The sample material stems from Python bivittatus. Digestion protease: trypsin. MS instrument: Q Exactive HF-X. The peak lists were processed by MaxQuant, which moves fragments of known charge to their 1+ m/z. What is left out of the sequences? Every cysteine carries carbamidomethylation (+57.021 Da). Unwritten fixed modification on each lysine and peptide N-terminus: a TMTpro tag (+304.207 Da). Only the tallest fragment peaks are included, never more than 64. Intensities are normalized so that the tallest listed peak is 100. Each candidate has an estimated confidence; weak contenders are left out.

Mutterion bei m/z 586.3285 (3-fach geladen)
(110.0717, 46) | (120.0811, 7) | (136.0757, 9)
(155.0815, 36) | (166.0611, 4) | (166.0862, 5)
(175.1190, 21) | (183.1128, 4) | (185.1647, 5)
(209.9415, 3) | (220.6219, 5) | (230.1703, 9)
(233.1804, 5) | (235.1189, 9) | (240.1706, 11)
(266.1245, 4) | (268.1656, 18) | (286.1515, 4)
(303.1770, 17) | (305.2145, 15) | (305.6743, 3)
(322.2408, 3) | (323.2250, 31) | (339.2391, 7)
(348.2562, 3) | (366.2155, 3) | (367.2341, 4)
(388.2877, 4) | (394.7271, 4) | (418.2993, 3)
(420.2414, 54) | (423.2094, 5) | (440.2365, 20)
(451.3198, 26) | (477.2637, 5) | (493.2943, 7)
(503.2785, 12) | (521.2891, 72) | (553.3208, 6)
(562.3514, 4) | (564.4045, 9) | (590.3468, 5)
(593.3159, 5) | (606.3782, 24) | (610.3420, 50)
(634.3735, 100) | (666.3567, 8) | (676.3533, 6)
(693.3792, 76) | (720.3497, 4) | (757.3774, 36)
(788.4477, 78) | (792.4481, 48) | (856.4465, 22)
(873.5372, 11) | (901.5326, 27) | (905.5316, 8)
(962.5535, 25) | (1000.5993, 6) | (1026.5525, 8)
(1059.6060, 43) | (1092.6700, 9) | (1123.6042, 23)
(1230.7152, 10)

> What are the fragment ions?
175.1190 = y1, 303.1770 = y2, 440.2365 = y3, 220.6219 = y3^2, 553.3208 = y4, 610.3420 = y5, 305.6743 = y5^2, 757.3774 = y6, 856.4465 = y7, 1026.5525 = y9, 1123.6042 = y10, 420.2414 = b1, 521.2891 = b2, 634.3735 = b3, 788.4477 = b5, 901.5326 = b6, 1000.5993 = b7, 286.1515 = y2-NH3, 423.2094 = y3-NH3, 593.3159 = y5-NH3, 693.3792 = y6-CH4SO, 792.4481 = y7-CH4SO, 905.5316 = y8-CH4SO, 962.5535 = y9-CH4SO, 1059.6060 = y10-CH4SO, 503.2785 = b2-H2O, 493.2943 = a2, 606.3782 = a3, 873.5372 = a6, 155.0815 = internal-PG, 266.1245 = internal-HQ, 268.1656 = internal-LPG, 367.2341 = internal-PGLV, 110.0717 = immonium H, 305.2145 = whole tag

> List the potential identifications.
DTLPGLVM(ox)GLHQR (99%)